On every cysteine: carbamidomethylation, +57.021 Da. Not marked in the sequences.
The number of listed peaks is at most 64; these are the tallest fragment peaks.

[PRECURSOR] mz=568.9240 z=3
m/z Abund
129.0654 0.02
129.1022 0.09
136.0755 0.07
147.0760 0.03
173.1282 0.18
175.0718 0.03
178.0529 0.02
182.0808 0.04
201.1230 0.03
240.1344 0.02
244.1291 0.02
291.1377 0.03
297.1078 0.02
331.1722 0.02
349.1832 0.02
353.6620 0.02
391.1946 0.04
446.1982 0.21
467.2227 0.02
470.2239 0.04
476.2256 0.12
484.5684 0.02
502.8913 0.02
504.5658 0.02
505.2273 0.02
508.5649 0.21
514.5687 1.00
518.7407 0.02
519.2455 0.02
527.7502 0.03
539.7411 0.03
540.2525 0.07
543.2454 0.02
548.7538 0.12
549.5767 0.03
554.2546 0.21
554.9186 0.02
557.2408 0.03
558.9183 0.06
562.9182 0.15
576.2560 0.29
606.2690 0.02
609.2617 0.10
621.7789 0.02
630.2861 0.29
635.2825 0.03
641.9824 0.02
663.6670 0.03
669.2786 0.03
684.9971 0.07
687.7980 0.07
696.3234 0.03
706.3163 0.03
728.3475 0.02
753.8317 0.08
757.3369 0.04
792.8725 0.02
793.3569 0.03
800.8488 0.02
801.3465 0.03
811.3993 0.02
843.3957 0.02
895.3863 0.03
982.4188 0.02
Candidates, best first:
1) SSRDYPSSRDTRDY (prob. 99%)
Precursor error: +0.1 ppm | Residues the ladder does not order: S7-R9, T11-R12
Peak identities: 182.08 y1+; 297.11 y2+; 554.25 y4+; 669.28 y5+; 548.75 y9++; 630.29 y10++; 687.80 y11++; 175.07 b2+; 331.17 b3+; 446.20 b4+; 609.26 b5+; 706.32 b6+; 353.66 b6++; 518.74 b9++; 576.26 b10++; 895.39 y7-NH3+; 982.42 y8-NH3+; 757.34 y12-NH3++; 800.85 y13-NH3++; 696.32 b12-NH3++; 753.83 b13-NH3++; 147.08 a2+; 562.92 precursor-H2O+++; 136.08 immonium Y; 519.25 b9++ isotope; 801.35 y13-NH3++ isotope

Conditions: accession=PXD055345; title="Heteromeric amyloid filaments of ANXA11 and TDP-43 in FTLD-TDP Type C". The biological material was derived from Homo sapiens. Sample details: material: prefrontal cortex, sarkosyl-insoluble filament extract; clinical group: FTLD-TDP type C; extract: sarkosyl-insoluble, chymotrypsin digest; fraction: 1. Digestion protease: chymotrypsin. Spectra from Q Exactive Plus, fragmentation method HCD.